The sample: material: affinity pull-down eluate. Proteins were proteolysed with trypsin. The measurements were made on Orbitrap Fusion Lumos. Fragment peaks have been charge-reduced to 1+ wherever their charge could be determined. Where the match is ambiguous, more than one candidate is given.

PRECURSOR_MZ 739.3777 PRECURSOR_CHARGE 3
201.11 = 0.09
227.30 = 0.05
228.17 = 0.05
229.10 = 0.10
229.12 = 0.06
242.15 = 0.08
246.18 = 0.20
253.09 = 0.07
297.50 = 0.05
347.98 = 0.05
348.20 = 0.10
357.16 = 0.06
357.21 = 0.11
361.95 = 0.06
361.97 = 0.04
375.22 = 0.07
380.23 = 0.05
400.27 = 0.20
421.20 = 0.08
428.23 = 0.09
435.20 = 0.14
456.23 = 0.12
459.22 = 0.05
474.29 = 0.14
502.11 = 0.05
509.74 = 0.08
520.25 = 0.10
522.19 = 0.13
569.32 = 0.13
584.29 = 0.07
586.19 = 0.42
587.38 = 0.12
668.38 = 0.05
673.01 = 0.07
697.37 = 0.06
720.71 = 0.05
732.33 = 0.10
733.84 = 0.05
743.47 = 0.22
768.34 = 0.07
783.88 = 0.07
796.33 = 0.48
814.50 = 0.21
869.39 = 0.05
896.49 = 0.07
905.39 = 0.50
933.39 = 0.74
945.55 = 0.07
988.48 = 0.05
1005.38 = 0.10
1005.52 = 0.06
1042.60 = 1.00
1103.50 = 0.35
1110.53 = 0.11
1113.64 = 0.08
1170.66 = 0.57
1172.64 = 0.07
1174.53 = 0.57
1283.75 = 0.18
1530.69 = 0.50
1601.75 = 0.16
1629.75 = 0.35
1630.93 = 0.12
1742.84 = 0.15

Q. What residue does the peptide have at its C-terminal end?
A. Residue: lysine (K).

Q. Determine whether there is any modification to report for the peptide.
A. Yes, report oxidation on M3.

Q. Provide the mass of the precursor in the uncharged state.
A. 2215.111 Da, which is the difference m/z − 1.00728 multiplied by 3.

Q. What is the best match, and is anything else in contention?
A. ADM(ox)HDPLHIGAPMAGVIVEVK
Estimated confidence: confident, 99%

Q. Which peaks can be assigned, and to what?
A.
internal-PM-CO 201.11
y(2)-H2O 228.17
internal-PM 229.10
internal-VE 229.12
internal-IGA 242.15
y(2) 246.18
internal-HD 253.09
internal-PLH 348.20
internal-GAPM 357.16
y(3)-H2O 357.21
y(3) 375.22
internal-PMAGV 456.23
y(4) 474.29
b(5)-CH4SO 522.19
internal-PMAGVI 569.32
b(5) 586.19
y(5) 587.38
b(7)-CH4SO 732.33
y(7) 743.47
a(7) 768.34
b(7) 796.33
y(8) 814.50
b(8)-CH4SO 869.39
a(8) 905.39
b(8) 933.39
y(9) 945.55
y(10) 1042.60
b(10) 1103.50
b(11)-CH4SO 1110.53
y(11) 1113.64
y(12) 1170.66
b(11) 1174.53
y(13) 1283.75
b(15) 1530.69
a(16) 1601.75
b(16) 1629.75
y(16) 1630.93
b(17) 1742.84

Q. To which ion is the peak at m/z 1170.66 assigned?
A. The peak at m/z 1170.66 is y(12): the last 12 residues (GAPMAGVIVEVK), charge 1+.

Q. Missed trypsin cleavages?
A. None present.

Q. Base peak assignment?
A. The peak at m/z 1042.60 is y(10): the last 10 residues (PMAGVIVEVK), charge 1+.